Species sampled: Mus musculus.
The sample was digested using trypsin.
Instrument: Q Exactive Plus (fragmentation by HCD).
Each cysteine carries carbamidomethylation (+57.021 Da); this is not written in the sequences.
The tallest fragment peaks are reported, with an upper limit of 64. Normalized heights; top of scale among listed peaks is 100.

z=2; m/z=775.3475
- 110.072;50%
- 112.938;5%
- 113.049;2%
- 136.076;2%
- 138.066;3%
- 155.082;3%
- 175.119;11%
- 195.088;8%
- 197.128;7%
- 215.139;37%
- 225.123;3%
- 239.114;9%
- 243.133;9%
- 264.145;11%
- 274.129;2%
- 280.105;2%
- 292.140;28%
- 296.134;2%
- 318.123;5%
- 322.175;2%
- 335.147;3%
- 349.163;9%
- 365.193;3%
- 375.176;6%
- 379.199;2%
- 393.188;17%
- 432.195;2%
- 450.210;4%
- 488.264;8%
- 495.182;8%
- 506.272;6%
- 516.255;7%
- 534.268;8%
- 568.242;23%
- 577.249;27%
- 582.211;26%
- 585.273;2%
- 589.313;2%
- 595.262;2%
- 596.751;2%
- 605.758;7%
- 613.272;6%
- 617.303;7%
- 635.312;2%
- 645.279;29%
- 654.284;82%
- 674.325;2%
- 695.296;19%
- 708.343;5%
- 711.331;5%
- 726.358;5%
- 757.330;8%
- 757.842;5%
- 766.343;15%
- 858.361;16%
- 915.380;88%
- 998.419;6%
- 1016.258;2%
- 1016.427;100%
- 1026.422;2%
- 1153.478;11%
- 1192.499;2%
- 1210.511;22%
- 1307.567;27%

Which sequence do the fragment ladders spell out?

The precursor's neutral mass is 1548.680 Da, given m/z 775.3475 and charge 2+.

y ladder from the C-terminus, baseline water + proton = 19.018:
y1 175.119: +156.101 = R
y2 335.147: +160.028 = C(+57.02)
y3 495.182: +160.035 = C(+57.02)
y4 582.211: +87.029 = S
y5 695.296: +113.085 = L/I
y6 858.361: +163.065 = Y
y7 915.380: +57.019 = G
y8 1016.427: +101.047 = T
y9 1153.478: +137.051 = H
y10 1210.511: +57.033 = G
y11 1307.567: +97.056 = P
Interval from the last y ion to the full peptide (MH+): 242.12 = perhaps E + L/I, or K + N, or N + Q (order unknown)

b series (read from the N-terminus; start 1.007, a proton):
b2 243.133: +242.126 = perhaps E + L/I, or K + N (order unknown)
b 534.268: +291.135 = perhaps Q + Y (order unknown)
b 635.312: +101.044 = T

Partial sequence: <gap 242.126>PGHTGYLSCCR. Mass does not tell L from I, so L stands for either.

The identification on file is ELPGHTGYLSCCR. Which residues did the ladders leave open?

The gap of 242.126 is EL, calculated 242.127.
Total: 1548.681 Da calculated, 1548.680 Da from the precursor.

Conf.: confident
Labelled peaks: {"1016.427": "y_8+", "915.380": "y_7+", "654.284": "y_11++", "110.072": "Imm-H", "215.139": "a_2+", "645.279": "y_11-H2O++", "292.140": "int PGH", "1307.567": "y_11+", "577.249": "y_9++", "582.211": "y_4+", "568.242": "y_9-H2O++", "1210.511": "y_10+", "695.296": "y_5+", "393.188": "int PGHT", "858.361": "y_6+", "766.343": "prec-H2O++", "1153.478": "y_9+", "175.119": "y_1+", "243.133": "b_2+", "239.114": "int HT", "534.268": "b_5+", "195.088": "int GH", "495.182": "y_3+", "516.255": "b_5-H2O+", "605.758": "y_10++", "617.303": "b_6-H2O+", "998.419": "y_8-H2O+", "613.272": "int PGHTGY", "506.272": "a_5+", "318.123": "y_2-NH3+", "450.210": "int PGHTG", "155.082": "int PG", "335.147": "y_2+", "225.123": "b_2-H2O+", "1192.499": "y_10-H2O+", "596.751": "y_10-H2O++", "635.312": "b_6+", "322.175": "b_3-H2O+", "296.134": "int GHT", "136.076": "Imm-Y", "379.199": "b_4-H2O+", "674.325": "b_7-H2O+"}